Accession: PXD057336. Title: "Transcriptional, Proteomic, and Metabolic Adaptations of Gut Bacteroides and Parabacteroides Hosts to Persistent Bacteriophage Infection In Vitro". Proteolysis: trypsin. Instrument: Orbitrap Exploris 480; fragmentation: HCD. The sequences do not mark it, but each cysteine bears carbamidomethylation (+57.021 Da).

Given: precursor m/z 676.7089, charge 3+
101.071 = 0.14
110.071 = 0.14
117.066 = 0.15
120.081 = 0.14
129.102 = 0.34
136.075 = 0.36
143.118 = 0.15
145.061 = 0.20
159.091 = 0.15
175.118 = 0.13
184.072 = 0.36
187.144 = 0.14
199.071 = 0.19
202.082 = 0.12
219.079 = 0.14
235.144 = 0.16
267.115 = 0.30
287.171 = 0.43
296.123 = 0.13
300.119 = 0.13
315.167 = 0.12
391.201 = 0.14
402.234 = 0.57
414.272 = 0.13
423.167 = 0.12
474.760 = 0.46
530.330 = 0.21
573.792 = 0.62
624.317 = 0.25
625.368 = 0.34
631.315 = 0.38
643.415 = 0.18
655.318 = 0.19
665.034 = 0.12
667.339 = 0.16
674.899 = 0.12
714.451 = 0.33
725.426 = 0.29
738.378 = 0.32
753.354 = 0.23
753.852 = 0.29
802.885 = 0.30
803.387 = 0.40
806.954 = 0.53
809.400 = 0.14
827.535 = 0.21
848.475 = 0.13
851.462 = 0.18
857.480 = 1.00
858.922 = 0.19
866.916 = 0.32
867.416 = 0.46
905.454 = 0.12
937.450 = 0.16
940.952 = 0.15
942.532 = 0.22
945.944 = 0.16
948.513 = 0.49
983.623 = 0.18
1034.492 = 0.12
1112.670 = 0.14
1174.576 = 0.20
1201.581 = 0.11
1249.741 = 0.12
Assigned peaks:
y4	402.234
y5 +K	530.330
y6 +I	643.415
y7 +A	714.451
y8 +I	827.535
y8++	414.272
y10 +GV	983.623
y11 +E	1112.670
y12 +H	1249.741
y12++	625.368
y13++ +V	674.899
y14++ +T	725.426
y15++ +Y	806.954
y16++ +T	857.480
y18++ +GL	942.532
b2 +GS	145.061
b3 +G	202.082
b4 +L	315.167
b12	1201.581
y1-H2O	129.102
y3-H2O	287.171
y16-H2O++	848.475
b3-H2O	184.072
a2	117.066
imm(H)	110.071
imm(Y)	136.075
Peptide call: GSGLTYTVHEGVIAIKPASK
Certainty: near certain, 99%
PTMs: none
Formula: C91H150N24O28
Theoretical neutral mass: 2027.1051 Da
Mass error: -0.1 ppm
Bond coverage: 14 of 19
Order not shown by the fragments: G1-S2, G11-V12, P17-K20